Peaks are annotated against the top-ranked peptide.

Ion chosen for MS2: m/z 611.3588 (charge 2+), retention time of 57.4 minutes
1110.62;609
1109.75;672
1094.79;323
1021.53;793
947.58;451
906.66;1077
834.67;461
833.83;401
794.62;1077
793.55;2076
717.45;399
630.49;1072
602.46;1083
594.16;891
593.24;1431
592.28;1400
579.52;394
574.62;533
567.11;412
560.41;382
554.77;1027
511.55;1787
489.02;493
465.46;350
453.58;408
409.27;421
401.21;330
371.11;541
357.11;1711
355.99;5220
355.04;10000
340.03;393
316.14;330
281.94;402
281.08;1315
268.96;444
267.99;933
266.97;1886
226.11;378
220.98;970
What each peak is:
630.49 → y5
793.55 → y6 +Y
906.66 → y7 +I
1021.53 → y8 +D
511.55 → y8++
554.77 → y9++ +S
316.14 → b3 +LSD
592.28 → b5 +IY
834.67 → b7 +LE
947.58 → b8 +L
401.21 → a4
602.46 → prec-H2O++
794.62 → y6 iso1
Candidate: LSDIYLELKK (confidence 99%)
Modified residues: none | Formula: C57H96N12O17 | Calculated monoisotopic mass: 1220.7016 Da | Precursor error: +1.2 ppm | Bonds covered: 7 of 9 | Source protein: SPbeta prophage-derived glycosyltransferase SunS (sunS, O31986) | Taxon: Bacillus subtilis | Precursor neutral mass: 1220.703 Da | Order taken from the database: L6-E7

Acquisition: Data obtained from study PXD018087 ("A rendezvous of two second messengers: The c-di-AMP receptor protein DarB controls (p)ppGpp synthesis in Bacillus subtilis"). Sample species: Bacillus subtilis subsp. subtilis str. 168. Pull-down eluates separated by SDS-PAGE; gel bands in-gel trypsin digested, C18 StageTip cleanup; nano-RSLC on Acclaim PepMap C18 50 cm column; Q Exactive HF or LTQ Orbitrap Velos, data-dependent top10 HCD. The proteins had been digested by trypsin. Peptides were fragmented with CID. Low-resolution MS/MS; allow 0.5 m/z on fragment masses.